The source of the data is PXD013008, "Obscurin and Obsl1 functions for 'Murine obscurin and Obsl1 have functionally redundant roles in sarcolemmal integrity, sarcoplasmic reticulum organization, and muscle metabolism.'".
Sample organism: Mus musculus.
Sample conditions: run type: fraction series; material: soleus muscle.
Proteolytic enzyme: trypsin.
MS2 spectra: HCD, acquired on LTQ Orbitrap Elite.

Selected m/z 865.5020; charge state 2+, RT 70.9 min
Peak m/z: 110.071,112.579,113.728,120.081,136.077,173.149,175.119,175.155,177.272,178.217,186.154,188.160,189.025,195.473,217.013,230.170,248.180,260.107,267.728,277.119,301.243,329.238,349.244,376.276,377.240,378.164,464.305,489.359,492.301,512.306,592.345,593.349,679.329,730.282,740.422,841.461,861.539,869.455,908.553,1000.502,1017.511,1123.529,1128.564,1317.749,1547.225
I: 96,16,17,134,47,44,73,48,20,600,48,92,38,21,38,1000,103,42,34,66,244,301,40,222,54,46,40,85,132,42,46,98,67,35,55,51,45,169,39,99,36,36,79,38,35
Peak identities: 376.276 y1; 489.359 y2; 861.539 y5; 329.238 b1; 492.301 b2; 593.349 b3; 740.422 b4; 869.455 b5; 1000.502 b6; 1128.564 b7; 301.243 a1; 464.305 a2; 841.461 a5; 378.164 internal-TFE; 120.081 F immonium; 136.077 Y immonium; 230.170 tag ion
Candidates:
1. [TMT6plex]-VYTFEMQIIK[TMT6plex] - 99%
Modified residues: a TMT 6/10/11-plex tag on the N-terminus and a TMT 6/10/11-plex tag on K10
Chemical formula: C76[13C]8H134N14[15N]2O20S
Backbone bonds with an ion: 9 of 9
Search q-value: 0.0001
Observed mass: 1728.989 Da
Residues the ladder does not order: none